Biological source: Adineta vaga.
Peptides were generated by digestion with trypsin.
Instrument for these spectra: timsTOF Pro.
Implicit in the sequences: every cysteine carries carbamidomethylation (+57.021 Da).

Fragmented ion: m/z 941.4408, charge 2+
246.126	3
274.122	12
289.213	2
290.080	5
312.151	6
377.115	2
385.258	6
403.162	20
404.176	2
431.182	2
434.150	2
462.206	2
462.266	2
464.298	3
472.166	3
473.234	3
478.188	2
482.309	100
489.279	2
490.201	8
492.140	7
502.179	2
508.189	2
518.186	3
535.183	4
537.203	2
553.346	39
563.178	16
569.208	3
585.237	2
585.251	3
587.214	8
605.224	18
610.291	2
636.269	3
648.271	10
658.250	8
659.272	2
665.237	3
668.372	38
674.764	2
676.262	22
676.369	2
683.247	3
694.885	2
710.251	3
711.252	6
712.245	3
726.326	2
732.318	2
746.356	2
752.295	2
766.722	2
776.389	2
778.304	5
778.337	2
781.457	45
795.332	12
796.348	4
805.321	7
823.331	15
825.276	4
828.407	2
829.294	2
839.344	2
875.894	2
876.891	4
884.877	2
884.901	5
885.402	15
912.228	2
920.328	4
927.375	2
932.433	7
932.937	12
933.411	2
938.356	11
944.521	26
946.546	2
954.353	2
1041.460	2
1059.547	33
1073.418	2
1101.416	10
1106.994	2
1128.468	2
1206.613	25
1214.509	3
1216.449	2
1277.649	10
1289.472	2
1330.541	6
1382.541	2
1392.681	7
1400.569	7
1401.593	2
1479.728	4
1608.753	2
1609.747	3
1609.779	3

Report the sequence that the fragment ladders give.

The precursor's neutral mass is 1880.867 Da, given m/z 941.4408 and charge 2+.

y series, read from the C-terminus, beginning at water plus a proton (19.018):
y? 385.258: +366.240 = an unassigned stretch
y? 482.309: +97.051 = P
y? 553.346: +71.037 = A
y? 668.372: +115.026 = D
y? 781.457: +113.085 = L/I
y? 944.521: +163.064 = Y
y? 1059.547: +115.026 = D
y? 1206.613: +147.066 = F
y? 1277.649: +71.036 = A
y? 1392.681: +115.032 = D
y? 1608.753: +216.072 = a gap that could be D + T, or E + S
Subtract the last y ion from the whole peptide (MH+): 273.12 = a gap that could be C(+57.02) + L/I, or S + W

Reading from the N-terminal end, the b series starts at a proton (1.007):
b2 274.122: +273.115 = a gap that could be C(+57.02) + L/I, or S + W
b3 403.162: +129.040 = E
b4 490.201: +87.039 = S
b5 605.224: +115.023 = D
b6 676.262: +71.038 = A
b7 823.331: +147.069 = F
b8 938.356: +115.025 = D
b9 1101.416: +163.060 = Y
b10 1214.509: +113.093 = L/I
b? 1400.569: +186.060 = a gap that could be W, or A + D, or E + G

So far the sequence reads <273.115>ESDAFDYLDAP<366.240>, with masses in place of the unread parts. Read L as L or I.

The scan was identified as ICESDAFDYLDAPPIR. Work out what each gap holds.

273.115 Da is IC(cam), whose residues add up to 273.115.
366.240 Da is PIR, whose residues add up to 366.238.
Calculated mass 1880.861 Da; observed 1880.867 Da.

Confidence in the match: secure
Fragment annotation: 385.258 [y3 +PIR]; 482.309 [y4 +P]; 553.346 [y5 +A]; 668.372 [y6 +D]; 781.457 [y7 +L]; 944.521 [y8 +Y]; 1059.547 [y9 +D]; 1206.613 [y10 +F]; 1277.649 [y11 +A]; 1392.681 [y12 +D]; 1608.753 [y14 +ES]; 884.901 [y15++ +C]; 274.122 [b2 +IC]; 403.162 [b3 +E]; 490.201 [b4 +S]; 605.224 [b5 +D]; 676.262 [b6 +A]; 823.331 [b7 +F]; 938.356 [b8 +D]; 1101.416 [b9 +Y]; 1214.509 [b10 +L]; 1400.569 [b12 +DA]; 464.298 [y4-H2O]; 875.894 [y15-H2O++]; 587.214 [b5-H2O]; 658.250 [b6-H2O]; 805.321 [b7-H2O]; 246.126 [a2]; 648.271 [a6]; 795.332 [a7]; 932.433 [parent-H2O++]; 290.080 [int. CE]; 377.115 [int. CES]; 492.140 [int. CESD]; 932.937 [parent-H2O++ 13C]; 1609.747 [y14 13C]